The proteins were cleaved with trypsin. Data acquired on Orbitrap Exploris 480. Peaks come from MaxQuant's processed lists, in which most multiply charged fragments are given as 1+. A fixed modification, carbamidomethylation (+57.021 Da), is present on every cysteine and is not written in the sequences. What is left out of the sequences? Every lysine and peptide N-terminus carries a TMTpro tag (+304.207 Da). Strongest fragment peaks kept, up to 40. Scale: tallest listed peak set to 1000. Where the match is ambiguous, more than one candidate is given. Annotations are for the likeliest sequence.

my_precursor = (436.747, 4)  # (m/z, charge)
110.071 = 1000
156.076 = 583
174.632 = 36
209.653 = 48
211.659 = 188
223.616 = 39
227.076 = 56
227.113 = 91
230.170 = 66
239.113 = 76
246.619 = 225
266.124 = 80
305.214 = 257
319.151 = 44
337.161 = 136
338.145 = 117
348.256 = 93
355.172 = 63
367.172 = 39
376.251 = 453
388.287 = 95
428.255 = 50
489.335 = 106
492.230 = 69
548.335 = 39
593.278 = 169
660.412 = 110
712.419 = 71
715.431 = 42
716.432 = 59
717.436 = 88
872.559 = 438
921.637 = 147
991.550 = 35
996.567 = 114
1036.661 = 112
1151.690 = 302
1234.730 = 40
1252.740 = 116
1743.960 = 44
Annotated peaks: 110.071 -> Imm-H, 156.076 -> y1, 376.251 -> b1, 1151.690 -> b5, 305.214 -> whole tag, 246.619 -> y4^2, 593.278 -> y5, 921.637 -> b3, 337.161 -> y3-H2O, 338.145 -> y3-NH3, 1252.740 -> b6, 1036.661 -> b4, 489.335 -> b2, 348.256 -> a1, 227.113 -> y2, 266.124 -> internal HQ, 239.113 -> internal TH, 492.230 -> y4, 355.172 -> y3, 1743.960 -> precursor, 1234.730 -> b6-H2O, 548.335 -> internal KD, 367.172 -> internal THQ
What it could be:
1. AIKDDTHQAH: 99%
PTMs: only the fixed ones; Explained intensity: 73%; Observed mass: 1742.959 Da; Stretches of unproven order: none